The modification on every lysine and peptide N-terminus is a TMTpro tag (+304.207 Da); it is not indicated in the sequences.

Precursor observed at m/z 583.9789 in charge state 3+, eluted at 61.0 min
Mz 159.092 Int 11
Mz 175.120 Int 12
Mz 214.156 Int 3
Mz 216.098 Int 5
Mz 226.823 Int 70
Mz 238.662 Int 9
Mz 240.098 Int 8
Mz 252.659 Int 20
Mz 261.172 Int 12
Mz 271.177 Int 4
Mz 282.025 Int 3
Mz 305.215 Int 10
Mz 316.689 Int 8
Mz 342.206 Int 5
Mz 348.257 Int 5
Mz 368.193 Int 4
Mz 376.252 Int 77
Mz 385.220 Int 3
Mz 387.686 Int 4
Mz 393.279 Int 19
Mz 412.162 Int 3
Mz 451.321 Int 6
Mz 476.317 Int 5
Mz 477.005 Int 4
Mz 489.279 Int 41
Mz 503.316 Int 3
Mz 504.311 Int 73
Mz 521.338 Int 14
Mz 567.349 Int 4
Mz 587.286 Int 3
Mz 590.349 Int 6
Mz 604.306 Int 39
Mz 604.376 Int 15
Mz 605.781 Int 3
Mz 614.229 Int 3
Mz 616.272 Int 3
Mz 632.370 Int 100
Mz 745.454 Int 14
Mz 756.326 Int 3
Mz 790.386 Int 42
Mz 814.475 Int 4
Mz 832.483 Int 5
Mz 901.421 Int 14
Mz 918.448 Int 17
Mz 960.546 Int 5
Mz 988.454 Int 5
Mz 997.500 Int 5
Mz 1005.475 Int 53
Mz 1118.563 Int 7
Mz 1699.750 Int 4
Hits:
- AQQISQWDSNLR (prob. 99%)
Elemental formula: C69[13C]7H121N21[15N]2O24
Precursor error: +1.0 ppm
Intensity explained: 71%
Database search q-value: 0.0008
Observed mass: 1748.915 Da
Interpreted peaks: [(175.120, "y1+ +R"), (489.279, "y4+ +SNL"), (604.306, "y5+ +D"), (790.386, "y6+ +W"), (918.448, "y7+ +Q"), (1005.475, "y8+ +S"), (1118.563, "y9+ +I"), (376.252, "b1+ +A"), (504.311, "b2+ +Q"), (632.370, "b3+ +Q"), (745.454, "b4+ +I"), (832.483, "b5+ +S"), (960.546, "b6+ +Q"), (271.177, "y2-NH3+"), (385.220, "y3-NH3+"), (901.421, "y7-NH3+"), (988.454, "y8-NH3+"), (814.475, "b5-H2O+"), (348.257, "a1+"), (476.317, "a2+"), (604.376, "a3+"), (216.098, "internal-SQ"), (159.092, "immonium W"), (305.215, "tag ion")]

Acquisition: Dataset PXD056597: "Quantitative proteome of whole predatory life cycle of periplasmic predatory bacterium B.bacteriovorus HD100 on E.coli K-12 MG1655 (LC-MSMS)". Taxon: Bdellovibrio bacteriovorus HD100. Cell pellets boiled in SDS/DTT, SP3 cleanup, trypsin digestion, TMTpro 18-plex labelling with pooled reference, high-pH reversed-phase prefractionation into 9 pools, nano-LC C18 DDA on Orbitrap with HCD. Sample details: strain: HD100 and K-12 MG1655; material: cell pellet; genotype: wild type; medium: Ca/HEPES buffer. Cleavage enzyme: trypsin. Instrument used: Orbitrap Fusion Lumos.